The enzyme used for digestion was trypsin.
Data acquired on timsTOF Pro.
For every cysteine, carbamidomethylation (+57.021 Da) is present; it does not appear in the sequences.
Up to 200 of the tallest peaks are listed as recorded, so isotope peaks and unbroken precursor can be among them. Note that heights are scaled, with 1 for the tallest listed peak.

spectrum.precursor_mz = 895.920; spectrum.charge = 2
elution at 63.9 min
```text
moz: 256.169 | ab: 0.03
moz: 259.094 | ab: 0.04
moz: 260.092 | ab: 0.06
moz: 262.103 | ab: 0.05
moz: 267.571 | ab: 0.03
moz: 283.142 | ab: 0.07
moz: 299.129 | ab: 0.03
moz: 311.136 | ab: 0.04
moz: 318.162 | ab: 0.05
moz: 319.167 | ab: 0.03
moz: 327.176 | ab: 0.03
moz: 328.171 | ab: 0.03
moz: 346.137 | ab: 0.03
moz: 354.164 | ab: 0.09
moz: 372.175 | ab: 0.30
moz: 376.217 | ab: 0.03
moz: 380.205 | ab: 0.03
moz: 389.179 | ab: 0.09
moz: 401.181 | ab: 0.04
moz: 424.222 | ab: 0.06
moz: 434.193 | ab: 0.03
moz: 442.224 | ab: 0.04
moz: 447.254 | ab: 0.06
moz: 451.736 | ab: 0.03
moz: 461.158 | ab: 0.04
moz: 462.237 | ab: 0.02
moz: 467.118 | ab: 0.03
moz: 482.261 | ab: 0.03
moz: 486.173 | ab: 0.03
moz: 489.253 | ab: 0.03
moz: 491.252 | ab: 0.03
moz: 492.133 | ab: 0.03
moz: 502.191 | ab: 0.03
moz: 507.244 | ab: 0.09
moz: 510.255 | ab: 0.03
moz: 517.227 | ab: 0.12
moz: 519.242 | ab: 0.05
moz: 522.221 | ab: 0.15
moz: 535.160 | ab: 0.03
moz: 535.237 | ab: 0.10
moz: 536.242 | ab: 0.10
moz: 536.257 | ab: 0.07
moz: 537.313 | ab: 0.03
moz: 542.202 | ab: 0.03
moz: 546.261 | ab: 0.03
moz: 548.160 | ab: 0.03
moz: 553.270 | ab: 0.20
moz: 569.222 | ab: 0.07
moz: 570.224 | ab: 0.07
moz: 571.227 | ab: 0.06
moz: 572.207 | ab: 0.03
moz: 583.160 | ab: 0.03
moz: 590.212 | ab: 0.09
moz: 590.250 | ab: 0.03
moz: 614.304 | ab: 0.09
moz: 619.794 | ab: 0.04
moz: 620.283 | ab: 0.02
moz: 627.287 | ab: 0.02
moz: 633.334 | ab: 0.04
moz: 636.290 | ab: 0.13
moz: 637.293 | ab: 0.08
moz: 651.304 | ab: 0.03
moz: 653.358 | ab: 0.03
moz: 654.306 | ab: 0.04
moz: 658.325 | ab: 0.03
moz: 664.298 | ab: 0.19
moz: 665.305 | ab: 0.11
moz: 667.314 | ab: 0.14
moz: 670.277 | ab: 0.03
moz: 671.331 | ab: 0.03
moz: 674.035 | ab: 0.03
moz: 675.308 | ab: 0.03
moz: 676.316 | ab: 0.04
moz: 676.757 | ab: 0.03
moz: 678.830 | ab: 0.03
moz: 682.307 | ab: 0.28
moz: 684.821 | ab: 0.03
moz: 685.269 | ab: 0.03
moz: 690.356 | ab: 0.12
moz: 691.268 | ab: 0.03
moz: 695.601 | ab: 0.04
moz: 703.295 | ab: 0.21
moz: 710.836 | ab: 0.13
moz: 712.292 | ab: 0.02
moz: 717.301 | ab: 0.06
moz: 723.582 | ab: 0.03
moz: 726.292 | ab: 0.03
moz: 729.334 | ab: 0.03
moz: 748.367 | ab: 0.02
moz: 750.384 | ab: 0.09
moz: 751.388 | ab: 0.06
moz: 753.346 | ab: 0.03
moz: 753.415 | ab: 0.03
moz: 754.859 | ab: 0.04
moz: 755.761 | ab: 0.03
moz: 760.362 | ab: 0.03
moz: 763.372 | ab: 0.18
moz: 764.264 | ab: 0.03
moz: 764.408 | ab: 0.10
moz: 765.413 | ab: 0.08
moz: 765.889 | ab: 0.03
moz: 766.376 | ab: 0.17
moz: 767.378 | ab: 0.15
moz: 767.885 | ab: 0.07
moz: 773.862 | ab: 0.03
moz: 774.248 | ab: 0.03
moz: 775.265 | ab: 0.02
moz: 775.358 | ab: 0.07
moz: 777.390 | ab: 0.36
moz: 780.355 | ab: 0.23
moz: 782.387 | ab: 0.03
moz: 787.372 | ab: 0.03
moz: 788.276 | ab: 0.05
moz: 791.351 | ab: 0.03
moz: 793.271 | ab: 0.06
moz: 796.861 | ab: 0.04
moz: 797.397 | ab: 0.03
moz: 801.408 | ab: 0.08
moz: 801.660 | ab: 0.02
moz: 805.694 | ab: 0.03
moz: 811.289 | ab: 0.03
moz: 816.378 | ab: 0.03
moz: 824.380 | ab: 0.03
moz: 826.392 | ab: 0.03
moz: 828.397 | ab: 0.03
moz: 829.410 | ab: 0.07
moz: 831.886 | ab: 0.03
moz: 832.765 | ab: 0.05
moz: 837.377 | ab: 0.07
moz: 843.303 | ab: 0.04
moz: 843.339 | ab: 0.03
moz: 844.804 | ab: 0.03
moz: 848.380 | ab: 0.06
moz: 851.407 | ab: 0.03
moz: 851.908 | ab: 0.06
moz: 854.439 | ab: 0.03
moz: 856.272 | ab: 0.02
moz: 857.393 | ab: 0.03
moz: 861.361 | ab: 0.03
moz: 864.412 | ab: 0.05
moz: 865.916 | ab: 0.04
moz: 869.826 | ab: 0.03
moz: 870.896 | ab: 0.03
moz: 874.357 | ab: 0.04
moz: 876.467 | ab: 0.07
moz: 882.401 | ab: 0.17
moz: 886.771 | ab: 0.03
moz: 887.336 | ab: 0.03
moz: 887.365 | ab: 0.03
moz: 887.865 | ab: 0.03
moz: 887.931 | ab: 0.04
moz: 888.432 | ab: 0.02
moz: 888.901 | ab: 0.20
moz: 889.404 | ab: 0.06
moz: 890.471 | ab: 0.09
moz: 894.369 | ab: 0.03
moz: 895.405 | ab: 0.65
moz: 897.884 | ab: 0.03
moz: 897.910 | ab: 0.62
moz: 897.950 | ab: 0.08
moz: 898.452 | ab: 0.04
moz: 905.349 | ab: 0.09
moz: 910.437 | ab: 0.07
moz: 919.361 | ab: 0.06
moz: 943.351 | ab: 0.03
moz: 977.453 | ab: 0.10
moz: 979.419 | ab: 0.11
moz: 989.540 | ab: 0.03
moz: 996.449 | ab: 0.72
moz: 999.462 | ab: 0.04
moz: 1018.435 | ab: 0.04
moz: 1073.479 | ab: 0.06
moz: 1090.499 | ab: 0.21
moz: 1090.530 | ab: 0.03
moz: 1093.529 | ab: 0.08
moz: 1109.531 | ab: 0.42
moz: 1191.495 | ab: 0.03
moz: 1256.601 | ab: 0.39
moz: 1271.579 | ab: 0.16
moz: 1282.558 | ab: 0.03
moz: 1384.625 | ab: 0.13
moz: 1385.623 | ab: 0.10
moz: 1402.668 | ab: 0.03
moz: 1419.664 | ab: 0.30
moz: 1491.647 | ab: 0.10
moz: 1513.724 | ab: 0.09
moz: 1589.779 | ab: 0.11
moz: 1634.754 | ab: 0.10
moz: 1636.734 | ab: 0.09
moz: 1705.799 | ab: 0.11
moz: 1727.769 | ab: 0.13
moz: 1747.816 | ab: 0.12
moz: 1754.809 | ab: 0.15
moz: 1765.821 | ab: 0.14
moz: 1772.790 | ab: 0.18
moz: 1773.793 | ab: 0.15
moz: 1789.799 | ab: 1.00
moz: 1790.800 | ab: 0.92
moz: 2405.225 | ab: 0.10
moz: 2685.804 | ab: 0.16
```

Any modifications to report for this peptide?
No, nothing to report.

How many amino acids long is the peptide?
Length: 15 residues.

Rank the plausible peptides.
EEIYFLNTNNAYSGR, very high

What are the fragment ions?
259.094 (b2); 354.164 (b3-H2O); 372.175 (b3); 424.222 (int(IYF)); 507.244 (a4); 517.227 (b4-H2O); 535.237 (b4); 546.261 (y10-H2O 2+); 553.270 (y5); 619.794 (y11-H2O 2+); 620.283 (y11-NH3 2+); 664.298 (b5-H2O); 665.305 (b5-H2O iso1); 667.314 (y6); 682.307 (b5); 882.401 (y8); 979.419 (y9-NH3); 996.449 (y9); 1109.531 (y10); 1256.601 (y11); 1419.664 (y12)